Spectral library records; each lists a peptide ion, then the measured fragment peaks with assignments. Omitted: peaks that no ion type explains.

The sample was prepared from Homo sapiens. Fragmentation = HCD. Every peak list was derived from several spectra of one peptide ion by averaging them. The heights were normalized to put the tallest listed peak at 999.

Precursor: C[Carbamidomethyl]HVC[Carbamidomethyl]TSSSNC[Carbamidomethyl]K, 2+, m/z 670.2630
129.102 | 170 "y_1-H2O"
133.042 | 151 "a_1"
147.113 | 88 "y_1"
209.140 | 121 "internal-HV-CO"
237.135 | 127 "internal-HV"
270.101 | 142 "a_2"
298.098 | 999 "b_2"
307.143 | 270 "y_2"
397.164 | 392 "b_3"
682.280 | 248 "y_6"
783.334 | 165 "y_7"
943.360 | 326 "y_8"
1042.434 | 289 "y_9"
Assignment confidence: 99%